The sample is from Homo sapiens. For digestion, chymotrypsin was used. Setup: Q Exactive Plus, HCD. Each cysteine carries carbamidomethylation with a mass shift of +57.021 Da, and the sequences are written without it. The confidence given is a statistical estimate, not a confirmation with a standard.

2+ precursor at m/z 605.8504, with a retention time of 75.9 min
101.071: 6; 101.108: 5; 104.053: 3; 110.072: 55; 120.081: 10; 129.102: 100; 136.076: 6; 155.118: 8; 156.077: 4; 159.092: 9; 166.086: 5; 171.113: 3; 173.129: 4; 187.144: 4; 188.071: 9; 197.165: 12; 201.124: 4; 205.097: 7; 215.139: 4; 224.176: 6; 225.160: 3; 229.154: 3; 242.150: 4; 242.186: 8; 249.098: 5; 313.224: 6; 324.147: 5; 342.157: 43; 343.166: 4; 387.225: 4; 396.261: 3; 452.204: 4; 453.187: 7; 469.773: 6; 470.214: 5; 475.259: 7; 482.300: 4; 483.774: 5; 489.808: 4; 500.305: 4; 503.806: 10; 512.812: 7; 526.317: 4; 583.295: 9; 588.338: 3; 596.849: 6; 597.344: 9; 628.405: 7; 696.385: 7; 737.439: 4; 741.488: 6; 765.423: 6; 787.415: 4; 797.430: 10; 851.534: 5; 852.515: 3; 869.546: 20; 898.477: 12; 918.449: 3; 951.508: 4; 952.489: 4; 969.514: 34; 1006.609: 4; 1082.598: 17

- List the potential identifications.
  KLATTILQHW 99%

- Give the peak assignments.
  110.07 → immonium H
342.16 → y2
969.51 → y8
869.55 → b8
1082.60 → y9
898.48 → y7
797.43 → y6
503.81 → b9++
159.09 → immonium W
583.30 → y4
242.19 → b2
453.19 → y3-NH3
205.10 → y1
628.41 → b6
696.39 → y5
596.85 → parent-H2O++
101.07 → immonium Q
741.49 → b7
313.22 → b3
224.18 → b2-H2O
324.15 → y2-H2O
851.53 → b8-H2O
470.21 → y3
101.11 → a1
452.20 → y3-H2O
951.51 → y8-H2O
952.49 → y8-NH3
387.23 → int(LATT)
242.15 → int(LQ)
1006.61 → b9
215.14 → int(TI)
187.14 → int(TI-CO)
852.52 → b8-NH3
396.26 → b4-H2O
225.16 → b2-NH3

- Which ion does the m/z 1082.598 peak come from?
  The peak at m/z 1082.598 is assigned to y9, which represents the last 9 residues (LATTILQHW), charge 1+.